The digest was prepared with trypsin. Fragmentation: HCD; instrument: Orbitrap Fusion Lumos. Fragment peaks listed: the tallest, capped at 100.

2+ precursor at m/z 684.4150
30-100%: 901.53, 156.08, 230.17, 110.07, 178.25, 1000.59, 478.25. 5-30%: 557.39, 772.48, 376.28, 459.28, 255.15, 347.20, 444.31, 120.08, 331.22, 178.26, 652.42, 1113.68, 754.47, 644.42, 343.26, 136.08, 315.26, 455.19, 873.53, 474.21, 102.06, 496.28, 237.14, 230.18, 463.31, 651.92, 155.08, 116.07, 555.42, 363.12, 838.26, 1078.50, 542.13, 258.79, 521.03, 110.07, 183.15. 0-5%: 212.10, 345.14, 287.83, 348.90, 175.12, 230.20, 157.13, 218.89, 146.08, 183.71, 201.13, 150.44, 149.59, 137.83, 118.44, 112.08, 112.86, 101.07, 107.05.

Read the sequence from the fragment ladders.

The precursor sits at m/z 684.4150 with charge 2+, so the neutral mass is 1366.815 Da.

In the b series, reading runs from the N-terminus and begins at a proton (1.007):
b1 331.22: +330.21 = T with the terminal +229.16
b2 444.31: +113.09 = L/I
b3 557.39: +113.08 = L/I
b4 644.42: +87.03 = S
b5 772.48: +128.06 = Q
b6 901.53: +129.05 = E
b7 1000.59: +99.06 = V
b8 1113.68: +113.09 = L/I
Step from the final b ion to the whole peptide (MH+ - H2O): 236.13 = a gap consistent with H + V

These steps get as far as [TMT6plex]-TLLSQEVL[236.13 Da], leaving the gaps open. L is written for L/I.

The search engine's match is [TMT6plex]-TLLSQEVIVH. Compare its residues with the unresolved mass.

- VH: calculated 236.127, observed 236.13
Its calculated mass is 1366.802 Da, and the precursor gives 1366.815.

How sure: very strong, 99%
Peak annotations: 156.08 [y1]; 255.15 [y2]; 331.22 [b1]; 444.31 [b2]; 557.39 [b3]; 644.42 [b4]; 772.48 [b5]; 901.53 [b6]; 1000.59 [b7]; 1113.68 [b8]; 237.14 [y2-H2O]; 754.47 [b5-H2O]; 873.53 [a6]; 201.13 [int. LS]; 345.14 [int. SQE]; 101.07 [Q immonium]; 102.06 [E immonium]; 110.07 [H immonium]; 230.17 [tag ion]